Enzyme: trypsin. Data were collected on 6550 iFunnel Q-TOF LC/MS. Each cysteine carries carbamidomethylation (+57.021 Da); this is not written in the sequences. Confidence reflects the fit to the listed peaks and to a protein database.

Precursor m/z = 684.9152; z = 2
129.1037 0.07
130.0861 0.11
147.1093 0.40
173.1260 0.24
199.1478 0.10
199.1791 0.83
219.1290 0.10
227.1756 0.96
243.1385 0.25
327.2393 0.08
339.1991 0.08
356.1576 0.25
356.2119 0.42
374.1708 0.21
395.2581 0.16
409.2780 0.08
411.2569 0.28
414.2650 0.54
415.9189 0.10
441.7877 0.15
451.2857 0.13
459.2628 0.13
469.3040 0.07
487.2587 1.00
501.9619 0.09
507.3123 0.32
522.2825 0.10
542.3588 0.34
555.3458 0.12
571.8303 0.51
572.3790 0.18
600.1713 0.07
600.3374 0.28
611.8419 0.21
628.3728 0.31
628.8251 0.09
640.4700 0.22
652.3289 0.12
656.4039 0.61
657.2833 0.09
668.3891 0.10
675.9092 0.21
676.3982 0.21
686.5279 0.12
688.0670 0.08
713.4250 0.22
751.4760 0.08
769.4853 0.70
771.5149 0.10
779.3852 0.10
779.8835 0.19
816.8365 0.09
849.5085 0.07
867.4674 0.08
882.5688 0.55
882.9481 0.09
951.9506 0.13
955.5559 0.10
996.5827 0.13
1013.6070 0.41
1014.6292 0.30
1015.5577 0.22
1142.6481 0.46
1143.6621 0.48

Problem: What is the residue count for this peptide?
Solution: 12 residues long.

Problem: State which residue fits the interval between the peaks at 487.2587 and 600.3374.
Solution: Observed difference: 113.0787. Matching residue: leucine or isoleucine (L/I). Residue mass: 113.0841.

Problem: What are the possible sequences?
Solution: LLEMILNKPGLK
Confidence in the match: very high

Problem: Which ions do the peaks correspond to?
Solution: 130.09 y1-NH3+ | 147.11 y1+ | 199.18 a2+ | 227.18 b2+ | 356.16 LEM-H2O internal | 356.21 b3+ | 374.17 LEM internal | 414.27 y4+ | 441.79 y8++ | 459.26 a4+ | 487.26 b4+ | 507.31 y9++ | 542.36 y5+ | 571.83 y10++ | 600.34 b5+ | 628.37 y11++ | 656.40 y6+ | 675.91 precursor-H2O++ | 676.40 precursor-NH3++ | 713.43 b6+ | 769.49 y7+ | 882.57 y8+ | 955.56 b8+ | 996.58 y9-NH3+ | 1013.61 y9+ | 1142.65 y10+

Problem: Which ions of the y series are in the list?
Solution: y1, y4, y5, y6, y7, y8, y9, y10 and y11.

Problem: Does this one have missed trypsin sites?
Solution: No site was missed.